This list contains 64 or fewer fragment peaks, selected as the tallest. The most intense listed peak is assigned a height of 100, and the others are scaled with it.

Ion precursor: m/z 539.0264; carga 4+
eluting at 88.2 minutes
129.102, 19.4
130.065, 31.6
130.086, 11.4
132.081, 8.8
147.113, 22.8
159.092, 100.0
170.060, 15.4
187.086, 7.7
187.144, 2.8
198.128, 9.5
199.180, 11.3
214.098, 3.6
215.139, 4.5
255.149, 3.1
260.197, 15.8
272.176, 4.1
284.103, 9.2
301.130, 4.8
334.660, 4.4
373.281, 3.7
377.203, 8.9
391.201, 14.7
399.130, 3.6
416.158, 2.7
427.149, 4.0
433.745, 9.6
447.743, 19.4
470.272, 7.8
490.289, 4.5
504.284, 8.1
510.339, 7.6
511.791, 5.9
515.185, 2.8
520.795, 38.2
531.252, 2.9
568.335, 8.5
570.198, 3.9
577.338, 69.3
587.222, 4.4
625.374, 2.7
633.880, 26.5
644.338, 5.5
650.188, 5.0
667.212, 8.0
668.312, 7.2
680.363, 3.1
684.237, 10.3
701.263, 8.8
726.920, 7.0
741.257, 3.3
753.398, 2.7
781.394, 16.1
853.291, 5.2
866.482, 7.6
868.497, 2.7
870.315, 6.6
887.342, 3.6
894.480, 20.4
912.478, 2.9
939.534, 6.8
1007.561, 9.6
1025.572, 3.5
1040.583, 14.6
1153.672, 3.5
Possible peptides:
1. WNDNGNWLITASRDHLLK (almost certain)
PTMs: none | Intensity explained: 61% | Backbone bonds with an ion: 13 of 17 | Protein: Pre-mRNA 3' end processing protein WDR33-like isoform X1 (LOC113492866, A0A7E5VDM2) | Location: 320-337 | Species: Trichoplusia ni | Neutral mass: 2152.076 Da
Peak annotations: 129.10 (y1-H2O), 130.09 (y1-NH3), 147.11 (y1), 159.09 (W immonium), 187.14 (y3²⁺), 215.14 (internal IT), 260.20 (y2), 284.10 (b2-NH3), 301.13 (b2), 373.28 (y3), 399.13 (b3-NH3), 416.16 (b3), 470.27 (y8²⁺), 510.34 (y4), 511.79 (y9-H2O²⁺), 520.80 (y9²⁺), 568.34 (y10-H2O²⁺), 570.20 (b5-NH3), 577.34 (y10²⁺), 587.22 (b5), 633.88 (y11²⁺), 684.24 (b6-NH3), 701.26 (b6), 726.92 (y12²⁺), 868.50 (y7), 870.32 (b7-NH3), 887.34 (b7), 939.53 (y8), 1040.58 (y9), 1153.67 (y10)

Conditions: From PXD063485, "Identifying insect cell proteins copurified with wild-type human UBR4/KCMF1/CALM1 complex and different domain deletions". Derived from Trichoplusia ni. Recorded for this sample: strain: High Five cells; material: purified recombinant human UBR4/KCMF1/CALM1 complex with copurified insect proteins; extract: HisTrap affinity and size-exclusion purification. Protease used: trypsin. Note that the data were acquired on Orbitrap Exploris 480 with HCD fragmentation.